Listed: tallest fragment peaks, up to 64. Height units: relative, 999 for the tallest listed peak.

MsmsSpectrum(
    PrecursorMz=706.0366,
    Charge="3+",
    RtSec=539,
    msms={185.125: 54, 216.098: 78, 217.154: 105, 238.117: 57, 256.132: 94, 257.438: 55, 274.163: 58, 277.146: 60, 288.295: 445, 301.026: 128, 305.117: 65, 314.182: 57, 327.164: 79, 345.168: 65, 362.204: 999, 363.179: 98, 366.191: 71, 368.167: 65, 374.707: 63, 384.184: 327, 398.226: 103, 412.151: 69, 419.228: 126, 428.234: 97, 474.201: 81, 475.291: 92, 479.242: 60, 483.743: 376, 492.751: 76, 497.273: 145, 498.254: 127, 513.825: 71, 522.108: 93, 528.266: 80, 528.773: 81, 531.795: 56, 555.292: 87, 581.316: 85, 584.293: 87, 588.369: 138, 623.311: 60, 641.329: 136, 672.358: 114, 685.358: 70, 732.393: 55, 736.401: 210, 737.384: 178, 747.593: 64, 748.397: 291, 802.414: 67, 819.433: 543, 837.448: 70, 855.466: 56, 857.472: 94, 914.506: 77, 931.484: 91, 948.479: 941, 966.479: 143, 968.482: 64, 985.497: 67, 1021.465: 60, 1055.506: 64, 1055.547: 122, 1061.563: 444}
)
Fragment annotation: 362.204 y3 +SQK, 475.291 y4 +L, 588.369 y5 +L, 748.397 y6 +C(cam), 374.707 y6^2+, 819.433 y7 +A, 948.479 y8 +E, 1061.563 y9 +I, 256.132 b2 +(ac)-VN, 384.184 b3 +Q, 497.273 b4 +I, 641.329 b6 +GS, 855.466 b8 +IT, 1055.547 b10 +EA, 366.191 y6-17^2+, 802.414 y7-17, 238.117 b2-18, 623.311 b6-18, 736.401 b7-18, 737.384 b7-17, 837.448 b8-18, 966.479 b9-18, 216.098 int. SQ, 474.201 int. IEAC(cam)
Best hit: (ac)-VNQIGSITEAIEAC(cam)LLSQK
Confidence in the match: moderate

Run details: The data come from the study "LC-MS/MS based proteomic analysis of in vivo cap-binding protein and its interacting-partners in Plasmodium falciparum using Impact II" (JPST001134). Derived from Plasmodium falciparum 3D7. The protease here was trypsin. The peptides were measured on impact II.